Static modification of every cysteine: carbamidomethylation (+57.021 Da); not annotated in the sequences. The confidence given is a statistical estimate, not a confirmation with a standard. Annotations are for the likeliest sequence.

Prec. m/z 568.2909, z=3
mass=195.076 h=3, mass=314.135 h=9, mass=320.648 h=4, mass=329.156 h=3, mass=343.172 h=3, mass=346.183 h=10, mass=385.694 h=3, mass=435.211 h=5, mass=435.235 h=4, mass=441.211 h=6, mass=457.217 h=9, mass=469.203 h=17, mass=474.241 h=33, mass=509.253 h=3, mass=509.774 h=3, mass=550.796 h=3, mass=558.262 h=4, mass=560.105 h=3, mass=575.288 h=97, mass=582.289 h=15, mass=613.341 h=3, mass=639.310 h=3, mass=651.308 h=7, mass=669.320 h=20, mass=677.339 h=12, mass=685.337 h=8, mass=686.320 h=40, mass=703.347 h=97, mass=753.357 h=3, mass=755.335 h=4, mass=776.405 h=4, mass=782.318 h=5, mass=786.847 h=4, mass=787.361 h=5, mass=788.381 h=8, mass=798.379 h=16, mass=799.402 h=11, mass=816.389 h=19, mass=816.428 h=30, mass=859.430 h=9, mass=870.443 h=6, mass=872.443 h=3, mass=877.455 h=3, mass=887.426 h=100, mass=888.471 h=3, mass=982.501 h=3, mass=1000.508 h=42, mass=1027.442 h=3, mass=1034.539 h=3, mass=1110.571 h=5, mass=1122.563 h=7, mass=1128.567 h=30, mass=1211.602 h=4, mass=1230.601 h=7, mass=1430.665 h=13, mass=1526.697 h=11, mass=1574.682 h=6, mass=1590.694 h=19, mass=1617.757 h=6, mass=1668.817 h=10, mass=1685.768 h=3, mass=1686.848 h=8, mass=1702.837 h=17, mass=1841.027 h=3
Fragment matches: 346.18: y3; 474.24: y4; 575.29: y5; 703.35: y6; 816.43: y7; 1034.54: y9; 469.20: b4; 582.29: b5; 669.32: b6; 816.39: b7; 887.43: b8; 1000.51: b9; 1128.57: b10; 329.16: y3-NH3; 457.22: y4-NH3; 558.26: y5-NH3; 685.34: y6-H2O; 686.32: y6-NH3; 343.17: y6-H2O^2+; 799.40: y7-NH3; 870.44: y8-NH3; 435.24: y8-H2O^2+; 509.25: y9-NH3^2+; 314.14: b3-H2O; 651.31: b6-H2O; 798.38: b7-H2O; 435.21: b8-H2O^2+; 982.50: b9-H2O; 1211.60: b11-H2O; 441.21: a4; 859.43: a8
Proposed sequence: GHHHLSFALQTQNGR (firm)
Modifications: none; Calculated monoisotopic mass: 1701.8448 Da; Mass error: +3.6 ppm; Neutral mass: 1701.851 Da; Order not fixed by the main ion series: G1-H4, N13-R15

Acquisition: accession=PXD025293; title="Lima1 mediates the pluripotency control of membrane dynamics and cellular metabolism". The sample was taken from Mus musculus. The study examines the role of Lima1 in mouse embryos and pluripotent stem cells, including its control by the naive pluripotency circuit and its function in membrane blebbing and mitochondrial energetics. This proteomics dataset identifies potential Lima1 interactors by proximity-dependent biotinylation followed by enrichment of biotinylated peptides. The proteins were cleaved with trypsin. The spectra were recorded on timsTOF Pro. These are deconvoluted peaks, so an ion of higher charge, the precursor included, can appear at its 1+ m/z.